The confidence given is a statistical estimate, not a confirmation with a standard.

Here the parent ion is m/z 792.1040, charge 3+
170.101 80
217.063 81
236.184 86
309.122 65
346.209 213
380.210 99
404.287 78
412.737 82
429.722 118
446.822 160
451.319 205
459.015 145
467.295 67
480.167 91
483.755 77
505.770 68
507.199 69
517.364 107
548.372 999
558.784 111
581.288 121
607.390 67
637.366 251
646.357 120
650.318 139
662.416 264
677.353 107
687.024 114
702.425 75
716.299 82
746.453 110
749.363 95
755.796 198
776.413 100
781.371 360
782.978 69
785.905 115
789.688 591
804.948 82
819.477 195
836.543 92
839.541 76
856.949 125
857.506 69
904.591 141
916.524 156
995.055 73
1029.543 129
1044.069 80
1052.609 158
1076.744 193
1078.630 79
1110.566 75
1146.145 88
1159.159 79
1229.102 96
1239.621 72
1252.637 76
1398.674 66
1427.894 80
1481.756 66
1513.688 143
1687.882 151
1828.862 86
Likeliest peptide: (+304.21)-C(+57.02)IIQM(+15.99)SGSTTTIVNPK(+304.21)
Assignment confidence: fairly confident, 90%
Theoretical neutral mass: 2373.2893 Da
Precursor error: +0.4 ppm
Explained intensity: 20%
Bond coverage: 5 of 15
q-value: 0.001
Protein: Kinesin-like protein KIF1A (KIF1A, Q12756)
Protein's organism: Homo sapiens
Stretches of unproven order: C1-Q4, M5-G7, S8-V13
Peak assignments:
548.372: y2
662.416: y3
451.319: y1
819.477: b4
1110.566: b7

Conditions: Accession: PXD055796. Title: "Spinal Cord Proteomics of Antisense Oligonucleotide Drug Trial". Organism: Homo sapiens. Experimental condition: run type: fraction series; material: spinal cord tissue; extract: high-pH reversed-phase peptide fraction; fraction: 23. Proteolysis: trypsin. Instrument: Orbitrap Astral, HCD.